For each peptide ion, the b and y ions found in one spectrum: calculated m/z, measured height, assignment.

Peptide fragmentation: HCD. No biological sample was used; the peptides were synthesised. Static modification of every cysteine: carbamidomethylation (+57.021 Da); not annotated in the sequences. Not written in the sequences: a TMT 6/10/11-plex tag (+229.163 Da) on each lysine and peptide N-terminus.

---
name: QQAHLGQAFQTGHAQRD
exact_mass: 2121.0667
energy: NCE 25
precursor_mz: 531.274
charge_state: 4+
mz: [120.081, 290.146, 313.654, 342.165, 347.695, 358.229, 392.688, 404.237, 418.204, 432.748, 456.718, 476.904, 486.287, 489.242, 496.777, 522.590, 530.252, 545.285, 546.269, 557.324, 565.771, 568.964, 605.830, 611.650, 626.300, 629.800, 658.311, 669.859, 683.322, 694.383, 714.853, 720.383, 748.894, 783.382, 784.370, 912.428, 1059.497, 1130.534]
intensity: [14.00, 4.00, 25.00, 10.00, 100.00, 2.00, 11.00, 39.99, 10.00, 14.00, 4.00, 5.00, 10.00, 35.01, 28.00, 11.00, 10.00, 23.00, 5.00, 36.01, 14.00, 7.00, 29.00, 3.00, 18.99, 11.00, 91.99, 21.00, 24.00, 18.99, 58.01, 5.00, 16.00, 7.00, 32.01, 9.00, 5.00, 3.00]
ann: ["imm. F", "y2", "y5++", "y6++", "b4++", "b1", "y7++", "b5++", "y3", "b6++", "y8++", "y13+++", "b2", "y4", "b7++", "y14+++", "y9++", "b13+++", "y15+++", "b3", "y10++", "b14+++", "b9++", "b15+++", "y5", "y11++", "y12++", "b10++", "y6", "b4", "y13++", "b11++", "b12++", "y14++", "y7", "y8", "y9", "y10"]

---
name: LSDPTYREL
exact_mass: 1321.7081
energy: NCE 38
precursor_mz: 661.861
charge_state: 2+
mz: [132.102, 343.254, 417.246, 430.286, 531.793, 545.313, 580.309, 596.314, 642.366, 743.414, 778.409, 906.477, 980.468]
intensity: [1.00, 12.00, 2.00, 6.00, 5.00, 100.00, 2.00, 2.00, 2.00, 9.00, 70.02, 2.00, 3.00]
ann: ["y1", "b1", "y3", "b2", "b7++", "b3", "y4", "b8++", "b4", "b5", "y6", "b6", "y8"]

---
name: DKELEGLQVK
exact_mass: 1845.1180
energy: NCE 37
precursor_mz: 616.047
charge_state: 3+
mz: [345.197, 351.731, 376.276, 416.252, 472.794, 475.344, 537.316, 565.827, 603.403, 622.369, 686.398, 702.455, 716.487, 735.932, 751.471, 773.508, 831.498, 902.551, 944.582, 1015.635, 1073.624, 1130.646, 1144.677, 1243.730, 1371.788]
intensity: [31.01, 11.00, 100.00, 73.00, 41.99, 64.99, 72.02, 85.99, 52.98, 49.00, 74.02, 4.00, 13.00, 13.00, 27.00, 49.00, 14.00, 22.00, 6.00, 10.00, 16.00, 14.00, 5.00, 12.00, 8.00]
ann: ["b1", "b2++", "y1", "b3++", "b4++", "y2", "b5++", "b6++", "y3", "b7++", "b8++", "b2", "y4", "b9++", "y9++", "y5", "b3", "y6", "b4", "y7", "b5", "b6", "y8", "b7", "b8"]

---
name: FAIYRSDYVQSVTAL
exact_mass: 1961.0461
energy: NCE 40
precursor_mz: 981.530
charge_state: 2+
mz: [132.102, 203.139, 377.239, 448.276, 541.795, 561.360, 623.327, 672.861, 724.423, 736.890, 757.896, 780.406, 829.941, 1082.583, 1245.646, 1344.715, 1401.701, 1472.774, 1514.785, 1559.806, 1585.822]
intensity: [9.00, 12.00, 34.01, 34.01, 100.00, 49.00, 24.00, 15.00, 16.00, 54.00, 6.00, 28.00, 4.00, 25.00, 8.00, 6.00, 3.00, 6.00, 2.00, 2.00, 3.00]
ann: ["y1", "y2", "b1", "b2", "b7++", "b3", "b8++", "b9++", "b4", "b10++", "y13++", "b11++", "b12++", "b7", "b8", "b9", "y12", "b10", "y13", "b11", "y14"]

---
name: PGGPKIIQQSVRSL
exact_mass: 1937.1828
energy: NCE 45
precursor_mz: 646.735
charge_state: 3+
mz: [132.102, 219.134, 345.201, 375.235, 384.244, 441.266, 448.292, 474.303, 504.834, 538.319, 561.376, 625.405, 732.951, 749.469, 777.980, 806.491, 817.453, 930.537, 1008.661, 1043.621, 1400.879, 1554.953, 1611.974]
intensity: [14.00, 14.00, 14.00, 16.00, 28.00, 38.99, 100.00, 14.00, 74.02, 3.00, 48.00, 39.99, 9.00, 6.00, 6.00, 7.00, 31.01, 26.00, 4.00, 11.00, 4.00, 7.00, 7.00]
ann: ["y1", "y2", "y6++", "y3", "b2", "b3", "b5++", "y4", "b6++", "b4", "b7++", "b8++", "b10++", "y11++", "y12++", "y13++", "y7", "y8", "b6", "y9", "y10", "y12", "y13"]

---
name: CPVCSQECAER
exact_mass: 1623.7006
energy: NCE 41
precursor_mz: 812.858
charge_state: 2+
mz: [175.119, 304.162, 375.199, 390.201, 487.254, 535.229, 586.322, 664.272, 746.353, 792.331, 833.385, 879.362, 961.443, 1039.393, 1090.486, 1138.462, 1235.514]
intensity: [100.00, 21.00, 12.00, 91.02, 9.00, 28.00, 36.01, 7.00, 23.00, 6.00, 10.00, 12.00, 14.00, 22.00, 11.00, 9.00, 70.02]
ann: ["y1", "y2", "y3", "b1", "b2", "y4", "b3", "y5", "b4", "y6", "b5", "y7", "b6", "y8", "b7", "y9", "y10"]

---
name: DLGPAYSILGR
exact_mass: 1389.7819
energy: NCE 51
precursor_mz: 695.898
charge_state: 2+
mz: [175.119, 232.140, 345.197, 458.281, 515.303, 545.341, 612.355, 683.393, 708.404, 779.441, 846.456, 933.488, 1046.599]
intensity: [37.99, 11.00, 100.00, 24.00, 68.02, 4.00, 14.00, 37.99, 2.00, 1.00, 8.00, 5.00, 4.00]
ann: ["y1", "y2", "b1", "b2", "b3", "y5", "b4", "b5", "y6", "y7", "b6", "b7", "y10"]

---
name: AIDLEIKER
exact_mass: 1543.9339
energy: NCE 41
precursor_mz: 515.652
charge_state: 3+
mz: [175.119, 301.207, 304.162, 331.213, 387.755, 414.291, 452.277, 508.819, 529.318, 566.332, 621.397, 622.874, 642.402, 661.419, 685.918, 771.445, 774.503, 884.529, 903.546, 1016.630, 1131.657, 1244.741]
intensity: [54.00, 28.00, 5.00, 3.00, 28.00, 17.00, 4.00, 74.02, 100.00, 8.00, 12.00, 11.00, 23.00, 4.00, 16.00, 30.00, 5.00, 5.00, 5.00, 4.00, 6.00, 1.00]
ann: ["y1", "b1", "y2", "y3++", "y4++", "b2", "y5++", "y6++", "b3", "y7++", "b7++", "y8++", "b4", "y3", "b8++", "b5", "y4", "b6", "y5", "y6", "y7", "y8"]